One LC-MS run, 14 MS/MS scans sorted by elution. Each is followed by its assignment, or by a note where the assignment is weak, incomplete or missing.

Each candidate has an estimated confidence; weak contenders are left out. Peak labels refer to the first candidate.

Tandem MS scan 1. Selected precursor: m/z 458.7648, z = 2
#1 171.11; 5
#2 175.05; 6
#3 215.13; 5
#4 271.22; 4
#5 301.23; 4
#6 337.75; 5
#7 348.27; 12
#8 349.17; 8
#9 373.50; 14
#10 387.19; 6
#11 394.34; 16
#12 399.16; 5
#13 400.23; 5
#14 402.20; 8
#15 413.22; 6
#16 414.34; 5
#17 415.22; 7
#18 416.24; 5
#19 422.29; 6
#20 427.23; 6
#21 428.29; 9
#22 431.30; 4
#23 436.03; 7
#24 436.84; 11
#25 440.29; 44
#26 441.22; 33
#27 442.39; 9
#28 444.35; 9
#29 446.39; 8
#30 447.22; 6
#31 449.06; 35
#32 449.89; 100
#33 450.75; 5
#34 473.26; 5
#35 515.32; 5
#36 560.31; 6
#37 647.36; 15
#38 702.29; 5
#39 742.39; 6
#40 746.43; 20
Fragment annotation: {"y1 +R": 175.05, "y3 +LN": 402.20, "y4 +A": 473.26, "y5 +S": 560.31, "y6 +S": 647.36, "y7 +V": 746.43, "b2 +AV": 171.11, "b5 +VSS": 444.35, "b6 +A": 515.32, "b8 +LN": 742.39, "y2-H2O": 271.22, "parent-H2O^2+": 449.89}
Candidates, best first:
1) AVVSSALNR: very high, 99%
Calculated mass: 915.5138 Da; Precursor mass error: +1.4 ppm; Intensity explained: 39%; Bond coverage: 6 of 8

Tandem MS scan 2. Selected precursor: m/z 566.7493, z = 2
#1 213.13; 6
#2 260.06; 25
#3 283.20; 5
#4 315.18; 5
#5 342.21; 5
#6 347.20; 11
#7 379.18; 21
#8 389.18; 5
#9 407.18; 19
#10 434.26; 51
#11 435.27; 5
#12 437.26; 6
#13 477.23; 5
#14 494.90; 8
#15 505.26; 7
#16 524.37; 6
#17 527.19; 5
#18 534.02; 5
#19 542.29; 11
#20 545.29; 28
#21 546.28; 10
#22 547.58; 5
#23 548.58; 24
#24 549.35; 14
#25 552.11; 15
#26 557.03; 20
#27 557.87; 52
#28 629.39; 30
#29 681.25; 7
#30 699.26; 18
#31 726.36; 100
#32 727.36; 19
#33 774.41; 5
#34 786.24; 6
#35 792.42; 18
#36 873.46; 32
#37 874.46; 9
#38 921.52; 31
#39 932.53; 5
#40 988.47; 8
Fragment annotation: {"y3 +TAR": 347.20, "y4 +S": 434.26, "y6 +YE": 726.36, "y7 +F": 873.46, "y7^2+": 437.26, "y8 +D": 988.47, "y8^2+": 494.90, "b3 +SGD": 260.06, "b4 +F": 407.18, "b6 +YE": 699.26, "b7 +S": 786.24, "y5-H2O": 545.29, "b4-H2O": 389.18, "b6-H2O": 681.25, "a4": 379.18, "a5": 542.29, "parent-H2O^2+": 557.87, "y4 isotope": 435.27, "y6 isotope": 727.36, "y7 isotope": 874.46}
Candidates, best first:
1) SGDFYESTAR: very high, 99%
Calculated mass: 1131.4833 Da; Precursor mass error: +0.7 ppm; Intensity explained: 66%; Bond coverage: 5 of 9

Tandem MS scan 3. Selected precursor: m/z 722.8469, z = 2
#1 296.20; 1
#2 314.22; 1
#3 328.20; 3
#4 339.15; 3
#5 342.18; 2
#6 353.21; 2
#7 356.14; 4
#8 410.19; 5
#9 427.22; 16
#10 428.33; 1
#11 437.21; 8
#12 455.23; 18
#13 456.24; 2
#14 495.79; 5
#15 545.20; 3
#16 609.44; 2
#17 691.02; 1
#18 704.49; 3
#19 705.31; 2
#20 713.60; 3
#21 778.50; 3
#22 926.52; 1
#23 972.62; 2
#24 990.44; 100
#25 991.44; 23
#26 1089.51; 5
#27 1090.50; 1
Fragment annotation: {"y7": 778.50, "y9 +PD": 990.44, "y9^2+": 495.79, "y10 +V": 1089.51, "y10^2+": 545.20, "y12^2+ +GA": 609.44, "b5": 356.14, "b6 +V": 455.23, "b5-NH3": 339.15, "b6-H2O": 437.21, "a5": 328.20, "a6": 427.22, "b6 isotope": 456.24, "y9 isotope": 991.44, "y10 isotope": 1090.50}
Candidates, best first:
1) GGIGAVPDGQM(ox)EAAR: high, 90%
Calculated mass: 1443.6776 Da; Precursor mass error: +1.1 ppm; Intensity explained: 89%; Bond coverage: 4 of 14

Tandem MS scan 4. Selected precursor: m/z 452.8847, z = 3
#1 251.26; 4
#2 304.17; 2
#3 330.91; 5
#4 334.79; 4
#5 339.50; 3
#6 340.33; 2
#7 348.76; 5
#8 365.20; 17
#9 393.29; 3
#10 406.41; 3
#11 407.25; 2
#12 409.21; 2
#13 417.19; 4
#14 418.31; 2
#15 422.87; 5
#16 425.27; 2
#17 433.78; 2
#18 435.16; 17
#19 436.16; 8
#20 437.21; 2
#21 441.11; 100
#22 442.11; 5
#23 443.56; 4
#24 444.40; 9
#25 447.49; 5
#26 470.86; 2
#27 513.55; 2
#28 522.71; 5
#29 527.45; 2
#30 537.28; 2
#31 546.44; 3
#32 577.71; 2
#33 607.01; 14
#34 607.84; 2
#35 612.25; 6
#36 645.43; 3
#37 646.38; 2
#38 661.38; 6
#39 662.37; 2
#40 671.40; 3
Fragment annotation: {"y3 +LER": 417.19, "y4 +E": 546.44, "y5 +D": 661.38, "y10^2+": 607.01, "b7^2+": 348.76, "b8^2+ +D": 406.41, "b9^2+ +E": 470.86, "y5 isotope": 662.37}
Candidates, best first:
1) GSTDHVVDELER: high, 90%
Calculated mass: 1355.6317 Da; Precursor mass error: +0.4 ppm; Intensity explained: 14%; Bond coverage: 4 of 11

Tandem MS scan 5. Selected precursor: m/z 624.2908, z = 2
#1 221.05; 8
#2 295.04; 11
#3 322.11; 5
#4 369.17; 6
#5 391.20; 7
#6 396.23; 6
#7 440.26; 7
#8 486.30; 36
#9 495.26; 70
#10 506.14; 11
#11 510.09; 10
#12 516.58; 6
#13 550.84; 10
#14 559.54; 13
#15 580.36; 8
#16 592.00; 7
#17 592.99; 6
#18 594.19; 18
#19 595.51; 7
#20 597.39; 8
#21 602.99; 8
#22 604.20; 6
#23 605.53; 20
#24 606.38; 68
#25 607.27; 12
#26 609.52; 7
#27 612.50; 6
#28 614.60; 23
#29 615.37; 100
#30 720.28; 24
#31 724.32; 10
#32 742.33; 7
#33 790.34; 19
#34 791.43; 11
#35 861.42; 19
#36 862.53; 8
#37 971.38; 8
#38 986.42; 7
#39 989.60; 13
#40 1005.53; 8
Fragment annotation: {"y3 +ESR": 391.20, "y4 +D": 506.14, "y6 +TL": 720.28, "y7^2+ +A": 396.23, "y9 +PT": 989.60, "y9^2+": 495.26, "b7": 742.33, "b9 +DE": 986.42, "y9-H2O": 971.38, "y9-H2O^2+": 486.30, "y10-H2O^2+": 550.84, "b5-H2O": 510.09, "b7-H2O": 724.32, "parent-H2O^2+": 615.37}
Candidates, best first:
1) (ac)-SEPTATLDESR: very high, 99%
Calculated mass: 1246.5677 Da; Precursor mass error: -0.5 ppm; Intensity explained: 50%; Bond coverage: 6 of 10

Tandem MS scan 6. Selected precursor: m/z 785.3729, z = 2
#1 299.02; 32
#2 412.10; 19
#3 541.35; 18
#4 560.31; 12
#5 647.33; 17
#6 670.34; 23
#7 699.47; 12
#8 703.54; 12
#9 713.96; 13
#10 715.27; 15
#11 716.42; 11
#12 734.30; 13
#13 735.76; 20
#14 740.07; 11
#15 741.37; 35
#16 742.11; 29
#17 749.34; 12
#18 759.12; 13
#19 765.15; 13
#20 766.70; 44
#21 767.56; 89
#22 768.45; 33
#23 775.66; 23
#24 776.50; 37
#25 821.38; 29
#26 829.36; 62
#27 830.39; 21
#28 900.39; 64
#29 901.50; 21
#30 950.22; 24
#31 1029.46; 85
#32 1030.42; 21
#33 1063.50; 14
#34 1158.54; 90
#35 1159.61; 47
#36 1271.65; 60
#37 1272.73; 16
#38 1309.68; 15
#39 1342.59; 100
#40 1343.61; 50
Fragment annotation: {"y6": 560.31, "y7 +S": 647.33, "y8 +S": 734.30, "y9 +S": 821.38, "y10 +E": 950.22, "y14^2+": 699.47, "b7": 749.34, "parent-H2O^2+": 776.50}
Candidates, best first:
1) ATVSNFESSSGGADLK: high, 90%
Calculated mass: 1568.7318 Da; Precursor mass error: -0.4 ppm; Intensity explained: 12%; Bond coverage: 6 of 15

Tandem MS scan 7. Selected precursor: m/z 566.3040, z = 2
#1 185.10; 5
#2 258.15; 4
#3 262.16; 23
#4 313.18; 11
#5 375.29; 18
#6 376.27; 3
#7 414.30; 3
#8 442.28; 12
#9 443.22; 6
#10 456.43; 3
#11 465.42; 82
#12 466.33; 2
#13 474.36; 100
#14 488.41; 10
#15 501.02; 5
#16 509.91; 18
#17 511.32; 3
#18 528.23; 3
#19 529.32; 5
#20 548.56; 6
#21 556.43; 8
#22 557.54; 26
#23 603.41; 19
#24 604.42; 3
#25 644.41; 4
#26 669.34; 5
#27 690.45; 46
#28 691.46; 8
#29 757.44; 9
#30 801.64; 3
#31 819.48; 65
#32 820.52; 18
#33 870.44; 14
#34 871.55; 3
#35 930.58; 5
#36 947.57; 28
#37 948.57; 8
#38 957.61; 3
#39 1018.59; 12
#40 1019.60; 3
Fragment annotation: {"y2 +SR": 262.16, "y3 +L": 375.29, "y4 +L": 488.41, "y5 +D": 603.41, "y6 +S": 690.45, "y7 +E": 819.48, "y8 +Q": 947.57, "y8^2+": 474.36, "y9 +A": 1018.59, "y9^2+": 509.91, "b2 +IA": 185.10, "b3 +Q": 313.18, "b4 +E": 442.28, "b5 +S": 529.32, "b6 +D": 644.41, "b7 +L": 757.44, "b8 +L": 870.44, "b9 +S": 957.61, "y8-NH3": 930.58, "y8-H2O^2+": 465.42, "b5-H2O": 511.32, "a4": 414.30, "parent-H2O^2+": 557.54, "y3 isotope": 376.27, "y5 isotope": 604.42, "y6 isotope": 691.46, "y7 isotope": 820.52, "b8 isotope": 871.55, "y8 isotope": 948.57, "y9 isotope": 1019.60}
Candidates, best first:
1) IAQESDLLSR: very high, 99%
Calculated mass: 1130.5932 Da; Precursor mass error: +0.3 ppm; Intensity explained: 93%; Bond coverage: 9 of 9

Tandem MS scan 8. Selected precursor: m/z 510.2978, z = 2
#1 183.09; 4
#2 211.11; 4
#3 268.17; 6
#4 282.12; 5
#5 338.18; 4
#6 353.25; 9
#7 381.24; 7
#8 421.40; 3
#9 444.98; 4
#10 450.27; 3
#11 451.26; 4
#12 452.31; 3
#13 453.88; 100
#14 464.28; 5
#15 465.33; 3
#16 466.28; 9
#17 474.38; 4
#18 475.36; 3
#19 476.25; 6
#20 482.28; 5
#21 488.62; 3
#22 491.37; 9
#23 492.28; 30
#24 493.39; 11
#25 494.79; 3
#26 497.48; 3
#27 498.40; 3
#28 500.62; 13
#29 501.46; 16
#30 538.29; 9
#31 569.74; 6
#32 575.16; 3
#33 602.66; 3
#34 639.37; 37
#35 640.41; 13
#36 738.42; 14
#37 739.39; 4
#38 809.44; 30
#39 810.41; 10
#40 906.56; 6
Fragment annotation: {"y2 +YR": 338.18, "y3 +L": 451.26, "y4 +S": 538.29, "y5 +T": 639.37, "y6 +V": 738.42, "y7 +A": 809.44, "y8 +P": 906.56, "y8^2+": 453.88, "b2 +LP": 211.11, "b3 +A": 282.12, "b4 +V": 381.24, "b5 +T": 482.28, "b5-H2O": 464.28, "a2": 183.09, "a4": 353.25, "parent-H2O^2+": 501.46, "y5 isotope": 640.41, "y6 isotope": 739.39, "y7 isotope": 810.41}
Candidates, best first:
1) LPAVTSLYR: very high, 99%
Calculated mass: 1018.5811 Da; Precursor mass error: -0.1 ppm; Intensity explained: 69%; Bond coverage: 7 of 8

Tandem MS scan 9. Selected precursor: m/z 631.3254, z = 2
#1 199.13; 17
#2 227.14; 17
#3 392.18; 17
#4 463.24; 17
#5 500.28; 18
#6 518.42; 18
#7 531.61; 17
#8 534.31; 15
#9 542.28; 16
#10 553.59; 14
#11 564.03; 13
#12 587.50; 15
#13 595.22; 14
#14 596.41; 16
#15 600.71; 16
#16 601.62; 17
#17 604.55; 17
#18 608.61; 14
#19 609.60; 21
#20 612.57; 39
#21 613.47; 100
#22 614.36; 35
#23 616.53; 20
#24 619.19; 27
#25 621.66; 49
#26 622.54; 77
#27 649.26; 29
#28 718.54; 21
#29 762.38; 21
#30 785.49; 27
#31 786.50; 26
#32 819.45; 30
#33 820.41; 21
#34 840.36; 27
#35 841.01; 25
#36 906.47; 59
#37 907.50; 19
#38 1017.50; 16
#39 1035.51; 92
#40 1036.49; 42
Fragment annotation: {"y3 +MNK": 392.18, "y4 +A": 463.24, "y5 +A": 534.31, "y6 +D": 649.26, "y7 +L": 762.38, "y8 +G": 819.45, "y9 +S": 906.47, "y10 +E": 1035.51, "y10^2+": 518.42, "b2 +LL": 227.14, "b5 +ESG": 500.28, "b6 +L": 613.47, "y10-H2O": 1017.50, "a2": 199.13, "parent-H2O^2+": 622.54, "b6 isotope": 614.36, "y9 isotope": 907.50, "y10 isotope": 1036.49}
Candidates, best first:
1) LLESGLDAAMNK: very high, 99%
Calculated mass: 1260.6384 Da; Precursor mass error: -1.7 ppm; Intensity explained: 58%; Bond coverage: 8 of 11

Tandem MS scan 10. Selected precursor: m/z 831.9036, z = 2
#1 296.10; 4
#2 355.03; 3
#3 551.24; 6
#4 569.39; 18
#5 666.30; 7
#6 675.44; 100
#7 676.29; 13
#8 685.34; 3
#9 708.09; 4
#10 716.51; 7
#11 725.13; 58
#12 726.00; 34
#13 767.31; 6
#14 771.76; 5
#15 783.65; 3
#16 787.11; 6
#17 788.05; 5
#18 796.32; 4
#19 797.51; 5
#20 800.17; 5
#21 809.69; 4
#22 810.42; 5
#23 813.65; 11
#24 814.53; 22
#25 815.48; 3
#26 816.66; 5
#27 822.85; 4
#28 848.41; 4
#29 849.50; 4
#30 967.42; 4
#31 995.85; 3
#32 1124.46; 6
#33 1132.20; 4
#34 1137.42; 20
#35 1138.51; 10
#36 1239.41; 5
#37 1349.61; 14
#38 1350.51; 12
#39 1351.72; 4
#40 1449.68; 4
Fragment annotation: {"y8": 848.41, "y10 +FE": 1124.46, "y11 +D": 1239.41, "y13 +PI": 1449.68, "y13^2+": 725.13, "b7-H2O": 797.51, "parent-H2O^2+": 822.85}
Candidates, best first:
1) VNPIDFENSEGNLSK: high, 90%
2) LTVPDPSGETDGAFTR: very low, 5%
More than one sequence is compatible with the scan.
Calculated mass: 1661.7897 Da; Precursor mass error: +1.8 ppm; Intensity explained: 19%; Bond coverage: 4 of 14

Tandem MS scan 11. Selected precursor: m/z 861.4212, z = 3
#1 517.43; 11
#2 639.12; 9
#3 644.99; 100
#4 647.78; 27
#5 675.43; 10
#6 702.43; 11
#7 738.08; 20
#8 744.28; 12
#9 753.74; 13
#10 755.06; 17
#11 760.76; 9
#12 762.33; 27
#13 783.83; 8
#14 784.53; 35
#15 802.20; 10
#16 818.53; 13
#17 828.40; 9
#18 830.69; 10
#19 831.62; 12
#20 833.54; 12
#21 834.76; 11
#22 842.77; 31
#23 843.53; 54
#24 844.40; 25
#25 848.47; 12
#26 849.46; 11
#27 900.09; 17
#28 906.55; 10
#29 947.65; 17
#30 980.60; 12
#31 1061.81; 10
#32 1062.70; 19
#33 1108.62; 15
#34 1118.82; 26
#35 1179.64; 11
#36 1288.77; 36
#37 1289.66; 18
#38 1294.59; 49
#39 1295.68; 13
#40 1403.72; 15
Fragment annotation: {"y7": 784.53, "y8 +Y": 947.65, "y9 +D": 1062.70, "y11 +PE": 1288.77, "y11^2+": 644.99, "y12 +D": 1403.72, "y12^2+": 702.43, "y13^2+ +A": 738.08, "y14^2+ +Q": 802.20, "b9": 980.60, "b10 +Q": 1108.62, "b11 +A": 1179.64, "b12 +D": 1294.59, "b12^2+": 647.78, "b15^2+ +PED": 818.53, "b16^2+ +Y": 900.09, "b20^2+": 1118.82, "b12-H2O^2+": 639.12, "y11 isotope": 1289.66, "b12 isotope": 1295.68}
Candidates, best first:
1) IAQHNMGDLQADPEDYPVQISLK: high, 90%
Calculated mass: 2581.2483 Da; Precursor mass error: -2.5 ppm; Intensity explained: 60%; Bond coverage: 8 of 22

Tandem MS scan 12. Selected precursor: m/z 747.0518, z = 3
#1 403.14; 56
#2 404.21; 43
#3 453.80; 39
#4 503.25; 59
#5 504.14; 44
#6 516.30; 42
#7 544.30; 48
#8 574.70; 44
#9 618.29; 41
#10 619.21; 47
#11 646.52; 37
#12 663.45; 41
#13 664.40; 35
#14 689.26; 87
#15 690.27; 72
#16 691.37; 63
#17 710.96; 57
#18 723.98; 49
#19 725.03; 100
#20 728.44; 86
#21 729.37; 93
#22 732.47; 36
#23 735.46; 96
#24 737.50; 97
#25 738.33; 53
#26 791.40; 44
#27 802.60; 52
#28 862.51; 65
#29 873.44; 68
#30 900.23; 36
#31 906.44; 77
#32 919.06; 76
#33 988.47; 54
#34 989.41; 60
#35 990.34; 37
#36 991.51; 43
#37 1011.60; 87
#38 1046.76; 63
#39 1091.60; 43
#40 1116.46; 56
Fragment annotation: {"y14^2+": 689.26, "b9": 862.51, "y11^2+ or b13^2+": 574.70, "y10 or b12": 1091.60}
Candidates, best first:
1) SYSVVVIGGGATGTGTARDLAMR: low, 60%

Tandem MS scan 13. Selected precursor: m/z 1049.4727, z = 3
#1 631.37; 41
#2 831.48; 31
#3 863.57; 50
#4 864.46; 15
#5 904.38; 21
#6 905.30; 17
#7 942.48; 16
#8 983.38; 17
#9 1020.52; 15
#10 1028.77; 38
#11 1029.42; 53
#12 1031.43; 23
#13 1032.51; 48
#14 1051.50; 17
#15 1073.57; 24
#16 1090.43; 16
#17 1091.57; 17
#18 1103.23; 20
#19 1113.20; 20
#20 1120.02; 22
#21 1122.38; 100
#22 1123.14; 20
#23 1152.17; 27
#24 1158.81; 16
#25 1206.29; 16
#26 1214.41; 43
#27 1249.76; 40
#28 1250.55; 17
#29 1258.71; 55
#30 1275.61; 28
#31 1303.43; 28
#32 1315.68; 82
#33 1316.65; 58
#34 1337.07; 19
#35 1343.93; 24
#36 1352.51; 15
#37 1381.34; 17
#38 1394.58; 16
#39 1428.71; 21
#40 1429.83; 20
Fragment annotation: {"y6": 631.37, "y8 +TV": 831.48, "y12": 1303.43, "y19^2+": 1029.42, "y21^2+ +SV": 1122.38, "b8": 904.38, "b10 +SV": 1090.43, "b21^2+": 1158.81, "b23^2+ +TV": 1258.71, "b25^2+ +GL": 1343.93, "b26^2+ +T": 1394.58, "y21-H2O^2+": 1113.20, "b10-NH3": 1073.57, "b12-NH3": 1275.61, "b23-H2O^2+": 1249.76}
Candidates, best first:
1) GNVNYQEVSVDSDGTYDEDDITVGLTQGR: low, 60%

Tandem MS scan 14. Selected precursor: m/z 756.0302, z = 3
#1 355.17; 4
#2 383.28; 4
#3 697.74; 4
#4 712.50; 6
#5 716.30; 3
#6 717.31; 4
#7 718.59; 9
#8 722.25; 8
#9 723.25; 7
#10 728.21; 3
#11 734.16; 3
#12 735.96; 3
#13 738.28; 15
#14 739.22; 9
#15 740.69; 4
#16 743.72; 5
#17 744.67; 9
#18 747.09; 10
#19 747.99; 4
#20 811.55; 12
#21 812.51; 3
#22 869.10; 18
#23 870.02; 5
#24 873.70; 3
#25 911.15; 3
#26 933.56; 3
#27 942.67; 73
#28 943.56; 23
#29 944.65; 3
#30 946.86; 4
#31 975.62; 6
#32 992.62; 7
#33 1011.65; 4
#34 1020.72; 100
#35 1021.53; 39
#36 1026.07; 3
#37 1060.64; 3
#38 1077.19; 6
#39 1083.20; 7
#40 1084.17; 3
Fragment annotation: {"y12^2+": 697.74, "y13^2+ +V": 747.09, "y15^2+ +GA": 811.55, "y19^2+": 1020.72, "y20^2+ +L": 1077.19, "y20^3+": 718.59, "y13-H2O^2+": 738.28, "y16^2+ or b17-H2O^2+": 869.10, "y17^2+ or b18^2+": 942.67}
Candidates, best first:
1) LLGVFDGAVADFEGESFEAHR: low, 45%
2) LIGVFDGAVADFEGESFEAHR: low, 45%
I/L variants: identical fragment masses.

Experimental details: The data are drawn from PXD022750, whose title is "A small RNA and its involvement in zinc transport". Material from Haloferax volcanii was analysed. Sample conditions: strain: H66; genotype: wild type; material: cells; extract: cytosolic fraction; medium: Hv-Ca medium with uracil; time: exponential phase (OD650 0.6-0.74). Proteolytic enzyme: trypsin. Instrument: LTQ Orbitrap Velos; fragmentation: CID. Fragment m/z values are accurate only to about 0.5.